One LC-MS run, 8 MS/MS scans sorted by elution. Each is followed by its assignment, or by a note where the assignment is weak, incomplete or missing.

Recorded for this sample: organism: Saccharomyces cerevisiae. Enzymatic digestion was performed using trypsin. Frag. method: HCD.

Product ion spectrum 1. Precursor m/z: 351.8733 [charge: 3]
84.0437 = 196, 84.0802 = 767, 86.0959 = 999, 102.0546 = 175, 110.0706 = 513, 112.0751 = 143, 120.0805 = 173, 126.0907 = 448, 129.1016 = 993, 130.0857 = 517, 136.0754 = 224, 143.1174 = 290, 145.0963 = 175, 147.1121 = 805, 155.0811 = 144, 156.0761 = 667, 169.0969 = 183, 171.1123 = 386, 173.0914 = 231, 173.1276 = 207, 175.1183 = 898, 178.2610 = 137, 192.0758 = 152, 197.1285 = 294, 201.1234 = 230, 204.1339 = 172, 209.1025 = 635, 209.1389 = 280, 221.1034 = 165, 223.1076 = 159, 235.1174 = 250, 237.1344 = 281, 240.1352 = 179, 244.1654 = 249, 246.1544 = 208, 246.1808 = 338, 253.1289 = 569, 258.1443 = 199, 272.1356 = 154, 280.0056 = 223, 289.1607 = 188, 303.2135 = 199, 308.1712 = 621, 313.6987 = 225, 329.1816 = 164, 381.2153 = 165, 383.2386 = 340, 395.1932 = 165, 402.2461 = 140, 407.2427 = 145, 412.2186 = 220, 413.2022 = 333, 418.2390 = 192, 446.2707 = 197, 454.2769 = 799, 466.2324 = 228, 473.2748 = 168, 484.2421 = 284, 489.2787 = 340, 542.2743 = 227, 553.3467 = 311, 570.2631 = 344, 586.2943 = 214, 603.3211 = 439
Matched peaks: {"147.1121": "y1", "246.1808": "y2", "383.2386": "y3", "454.2769": "y4", "553.3467": "y5", "171.1123": "b1", "258.1443": "b2", "329.1816": "b3", "129.1016": "y1-H2O", "130.0857": "y1-NH3", "240.1352": "b2-H2O", "412.2186": "b4-H2O", "413.2022": "b4-NH3", "484.2421": "b5-NH3", "143.1174": "a1", "308.1712": "internal VAH", "407.2427": "internal VAHV", "84.0802": "imm. K-NH3", "110.0706": "imm. H"}
Suggested sequence: [Acetyl]-KSATAVAHVK
How sure: favoured
Could also be: K[Acetyl]SATAVAHVK (outside chance)
The site of the modification is ambiguous.

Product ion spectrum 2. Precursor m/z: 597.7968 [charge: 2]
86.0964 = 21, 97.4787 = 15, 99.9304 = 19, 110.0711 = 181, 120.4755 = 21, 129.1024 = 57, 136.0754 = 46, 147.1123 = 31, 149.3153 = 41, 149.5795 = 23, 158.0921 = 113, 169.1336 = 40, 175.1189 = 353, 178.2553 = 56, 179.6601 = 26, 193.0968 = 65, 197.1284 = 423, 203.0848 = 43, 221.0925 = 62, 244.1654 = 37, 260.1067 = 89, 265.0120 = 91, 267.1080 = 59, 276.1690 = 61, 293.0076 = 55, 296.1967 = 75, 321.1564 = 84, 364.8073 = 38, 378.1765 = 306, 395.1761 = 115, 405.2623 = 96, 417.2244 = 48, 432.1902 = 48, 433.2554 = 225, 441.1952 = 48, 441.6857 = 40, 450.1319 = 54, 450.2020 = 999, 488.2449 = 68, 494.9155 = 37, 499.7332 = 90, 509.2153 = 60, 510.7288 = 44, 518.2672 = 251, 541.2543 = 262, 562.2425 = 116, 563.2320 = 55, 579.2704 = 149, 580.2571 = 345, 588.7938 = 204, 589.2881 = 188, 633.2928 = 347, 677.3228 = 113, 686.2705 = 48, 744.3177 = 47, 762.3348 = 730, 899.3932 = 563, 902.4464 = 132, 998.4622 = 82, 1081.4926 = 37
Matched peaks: -
Suggested sequence: unassigned

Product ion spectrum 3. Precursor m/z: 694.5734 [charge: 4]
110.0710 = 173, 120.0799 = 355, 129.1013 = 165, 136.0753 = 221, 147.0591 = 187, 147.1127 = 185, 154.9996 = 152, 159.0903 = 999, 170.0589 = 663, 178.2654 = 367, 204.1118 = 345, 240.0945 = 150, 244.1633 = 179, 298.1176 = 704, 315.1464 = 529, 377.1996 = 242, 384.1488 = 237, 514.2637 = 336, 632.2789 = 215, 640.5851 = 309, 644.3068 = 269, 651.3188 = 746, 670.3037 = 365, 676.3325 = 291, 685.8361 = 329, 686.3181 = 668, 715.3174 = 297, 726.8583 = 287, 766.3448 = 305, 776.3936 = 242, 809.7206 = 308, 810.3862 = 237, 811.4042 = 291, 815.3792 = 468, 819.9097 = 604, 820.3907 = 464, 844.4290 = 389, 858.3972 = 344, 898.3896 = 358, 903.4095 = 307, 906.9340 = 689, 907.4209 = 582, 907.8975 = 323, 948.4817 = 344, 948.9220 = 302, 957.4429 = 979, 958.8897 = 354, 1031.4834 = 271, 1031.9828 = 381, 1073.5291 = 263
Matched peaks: {"147.1127": "y1", "377.1996": "y3", "514.2637": "y4", "651.3188": "y5", "766.3448": "y6", "903.4095": "y7", "1073.5291": "y9", "670.3037": "y11²⁺", "726.8583": "y12²⁺", "776.3936": "y13²⁺", "819.9097": "y14²⁺", "906.9340": "y15²⁺", "957.4429": "y16²⁺", "315.1464": "b2", "715.3174": "b6", "129.1013": "y1-H2O", "811.4042": "y14-NH3²⁺", "948.9220": "y16-NH3²⁺", "298.1176": "b2-NH3", "110.0710": "imm. H", "120.0799": "imm. F", "159.0903": "imm. W"}
Suggested sequence: WQQGNTFTC[+71.0371]SVLHEGLHN[+0.9840]HHTEK
How sure: probable
Could also be: n/a

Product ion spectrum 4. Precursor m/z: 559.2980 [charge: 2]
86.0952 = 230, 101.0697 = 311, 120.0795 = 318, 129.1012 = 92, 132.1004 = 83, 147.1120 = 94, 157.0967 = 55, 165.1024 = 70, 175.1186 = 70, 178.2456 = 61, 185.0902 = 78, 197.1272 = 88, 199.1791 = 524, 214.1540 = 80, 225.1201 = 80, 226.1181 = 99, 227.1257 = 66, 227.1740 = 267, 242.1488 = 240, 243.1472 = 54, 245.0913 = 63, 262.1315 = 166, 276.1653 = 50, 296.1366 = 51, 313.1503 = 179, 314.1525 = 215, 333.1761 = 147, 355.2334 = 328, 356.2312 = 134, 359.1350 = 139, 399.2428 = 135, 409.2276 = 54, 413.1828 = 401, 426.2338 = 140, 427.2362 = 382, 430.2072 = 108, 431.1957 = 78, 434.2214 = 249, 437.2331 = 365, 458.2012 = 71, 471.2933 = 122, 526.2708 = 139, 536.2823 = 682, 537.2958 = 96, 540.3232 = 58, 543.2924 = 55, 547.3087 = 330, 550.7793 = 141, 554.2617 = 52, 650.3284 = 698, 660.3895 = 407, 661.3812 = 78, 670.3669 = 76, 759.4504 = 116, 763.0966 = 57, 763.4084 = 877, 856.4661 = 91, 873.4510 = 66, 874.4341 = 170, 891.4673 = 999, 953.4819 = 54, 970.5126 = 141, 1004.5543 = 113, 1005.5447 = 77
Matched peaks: {"147.1120": "y1", "333.1761": "y3", "434.2214": "y4", "547.3087": "y5", "660.3895": "y6", "759.4504": "y7", "970.5126": "y9", "359.1350": "b3", "458.2012": "b4", "856.4661": "b8", "129.1012": "y1-H2O", "245.0913": "b2-NH3", "554.2617": "b5-NH3", "953.4819": "b9-H2O", "430.2072": "a4", "550.7793": "prec-NH3²⁺", "86.0952": "imm. L/I", "120.0795": "imm. F"}
Suggested sequence: FNN[Ammonia-loss]VLLTADK
How sure: uncertain
Could also be: FN[Ammonia-loss]NVLLTADK (outside chance)
The site of the modification is ambiguous.

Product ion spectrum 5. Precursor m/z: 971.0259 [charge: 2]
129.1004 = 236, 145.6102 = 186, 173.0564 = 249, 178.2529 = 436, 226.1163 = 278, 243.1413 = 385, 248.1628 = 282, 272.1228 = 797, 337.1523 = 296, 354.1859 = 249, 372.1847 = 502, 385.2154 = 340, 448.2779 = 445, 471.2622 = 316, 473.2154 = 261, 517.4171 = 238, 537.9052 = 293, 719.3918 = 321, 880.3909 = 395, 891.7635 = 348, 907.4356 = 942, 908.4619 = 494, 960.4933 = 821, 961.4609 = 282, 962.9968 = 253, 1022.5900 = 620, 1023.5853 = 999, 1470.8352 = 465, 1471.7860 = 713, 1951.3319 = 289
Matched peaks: {"248.1628": "y2", "448.2779": "y4", "1022.5900": "y9", "243.1413": "b2", "372.1847": "b3", "471.2622": "b4", "129.1004": "y1-H2O", "226.1163": "b2-NH3", "272.1228": "internal VN[Deamidated]G"}
Suggested sequence: NKEVN[Deamidated]GYIPNHLISLTK
How sure: uncertain
Could also be: NKEVNGYIPN[Deamidated]HLISLTK (outside chance)

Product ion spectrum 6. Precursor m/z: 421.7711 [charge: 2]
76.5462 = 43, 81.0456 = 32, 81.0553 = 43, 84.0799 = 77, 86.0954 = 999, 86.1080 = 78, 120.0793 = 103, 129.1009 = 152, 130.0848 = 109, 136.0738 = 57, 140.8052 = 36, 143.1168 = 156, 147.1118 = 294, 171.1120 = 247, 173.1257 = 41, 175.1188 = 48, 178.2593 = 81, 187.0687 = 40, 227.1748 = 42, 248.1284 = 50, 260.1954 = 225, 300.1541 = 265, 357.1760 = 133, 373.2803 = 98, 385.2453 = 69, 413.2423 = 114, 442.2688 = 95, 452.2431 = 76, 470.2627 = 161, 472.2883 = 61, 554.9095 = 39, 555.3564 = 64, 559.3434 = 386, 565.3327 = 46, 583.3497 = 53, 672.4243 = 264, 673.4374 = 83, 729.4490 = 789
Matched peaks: {"147.1118": "y1", "260.1954": "y2", "373.2803": "y3", "559.3434": "y5", "672.4243": "y6", "729.4490": "y7", "171.1120": "b2", "470.2627": "b5", "583.3497": "b6", "129.1009": "y1-H2O", "130.0848": "y1-NH3", "452.2431": "b5-H2O", "565.3327": "b6-H2O", "143.1168": "a2", "187.0687": "internal GE", "227.1748": "internal II", "300.1541": "internal LGE", "357.1760": "internal GLGE", "84.0799": "imm. K-NH3", "86.0954": "imm. L/I"}
Suggested sequence: LGLGEIIK
How sure: probable
Could also be: n/a
Intensity explained: 80%

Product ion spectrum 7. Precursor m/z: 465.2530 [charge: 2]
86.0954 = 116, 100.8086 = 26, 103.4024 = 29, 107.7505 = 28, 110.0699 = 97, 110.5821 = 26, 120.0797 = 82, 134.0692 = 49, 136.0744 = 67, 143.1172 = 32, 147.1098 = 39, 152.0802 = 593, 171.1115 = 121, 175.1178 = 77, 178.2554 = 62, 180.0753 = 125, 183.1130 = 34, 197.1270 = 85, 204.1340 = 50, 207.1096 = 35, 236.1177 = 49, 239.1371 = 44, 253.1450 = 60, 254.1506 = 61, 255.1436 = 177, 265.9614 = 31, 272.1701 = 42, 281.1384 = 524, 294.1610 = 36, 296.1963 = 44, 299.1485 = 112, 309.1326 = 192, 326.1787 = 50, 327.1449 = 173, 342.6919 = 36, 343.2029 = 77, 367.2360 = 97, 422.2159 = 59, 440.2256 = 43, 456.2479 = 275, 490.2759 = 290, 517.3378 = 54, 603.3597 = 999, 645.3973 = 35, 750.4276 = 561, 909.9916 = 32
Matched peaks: {"175.1178": "y1", "272.1701": "y2", "343.2029": "y3", "490.2759": "y4", "603.3597": "y5", "750.4276": "y6", "180.0753": "b1", "327.1449": "b2", "440.2256": "b3", "255.1436": "y2-NH3", "326.1787": "y3-NH3", "309.1326": "b2-H2O", "422.2159": "b3-H2O", "152.0802": "a1", "299.1485": "a2", "456.2479": "prec-H2O²⁺", "86.0954": "imm. L/I", "110.0699": "imm. H", "120.0797": "imm. F"}
Suggested sequence: [Acetyl]-HFLFAPR
How sure: probable
Could also be: n/a
Intensity explained: 70%

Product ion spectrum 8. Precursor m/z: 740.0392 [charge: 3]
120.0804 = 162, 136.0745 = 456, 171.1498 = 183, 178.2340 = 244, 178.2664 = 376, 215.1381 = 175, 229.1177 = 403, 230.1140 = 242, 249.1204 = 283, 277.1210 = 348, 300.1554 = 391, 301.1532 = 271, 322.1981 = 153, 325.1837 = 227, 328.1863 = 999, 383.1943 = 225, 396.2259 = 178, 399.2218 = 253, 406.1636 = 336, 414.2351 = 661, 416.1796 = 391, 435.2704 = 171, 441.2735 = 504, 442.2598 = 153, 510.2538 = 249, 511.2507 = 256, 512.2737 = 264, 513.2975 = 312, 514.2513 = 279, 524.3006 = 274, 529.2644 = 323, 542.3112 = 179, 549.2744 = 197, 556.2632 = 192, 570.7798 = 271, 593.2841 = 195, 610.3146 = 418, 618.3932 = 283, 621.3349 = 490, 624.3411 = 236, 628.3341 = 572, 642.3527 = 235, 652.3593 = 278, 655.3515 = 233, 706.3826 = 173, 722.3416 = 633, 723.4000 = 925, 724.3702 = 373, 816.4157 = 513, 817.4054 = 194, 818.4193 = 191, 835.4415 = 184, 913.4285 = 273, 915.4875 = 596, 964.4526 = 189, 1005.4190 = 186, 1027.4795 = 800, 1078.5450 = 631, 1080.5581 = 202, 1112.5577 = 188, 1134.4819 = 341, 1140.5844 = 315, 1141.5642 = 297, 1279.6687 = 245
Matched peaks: -
Suggested sequence: none found